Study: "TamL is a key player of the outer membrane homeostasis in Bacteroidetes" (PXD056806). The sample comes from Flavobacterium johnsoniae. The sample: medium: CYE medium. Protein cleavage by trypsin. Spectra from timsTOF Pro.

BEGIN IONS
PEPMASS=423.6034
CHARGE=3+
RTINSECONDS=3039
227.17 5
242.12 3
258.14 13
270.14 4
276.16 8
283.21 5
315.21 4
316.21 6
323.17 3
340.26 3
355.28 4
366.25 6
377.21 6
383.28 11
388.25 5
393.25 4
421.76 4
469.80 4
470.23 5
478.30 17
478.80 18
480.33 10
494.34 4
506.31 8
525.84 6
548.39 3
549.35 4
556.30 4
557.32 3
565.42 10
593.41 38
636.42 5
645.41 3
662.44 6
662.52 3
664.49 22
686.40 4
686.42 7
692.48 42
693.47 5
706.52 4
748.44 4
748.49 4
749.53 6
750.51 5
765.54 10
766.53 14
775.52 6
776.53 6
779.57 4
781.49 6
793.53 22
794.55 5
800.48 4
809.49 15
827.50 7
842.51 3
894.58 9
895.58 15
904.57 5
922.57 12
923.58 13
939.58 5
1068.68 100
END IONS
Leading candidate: SIIIRPIVTEK (99%)
Modifications: none
Source protein: Large ribosomal subunit protein uL23 (rplW, A0A1J7BX85)
Protein positions: 2-12
Organism: Flavobacterium johnsoniae
Peak assignments: 258.14 = y2-H2O; 276.16 = y2; 340.26 = III internal; 377.21 = y3; 383.28 = IIR internal; 421.76 = y7^2; 478.30 = y8^2; 478.80 = y8^2 isotope; 480.33 = IIRP internal; 525.84 = y9-H2O^2; 662.44 = b6-H2O; 686.40 = y6; 765.54 = a7; 775.52 = b7-H2O; 793.53 = b7; 842.51 = y7; 1068.68 = y9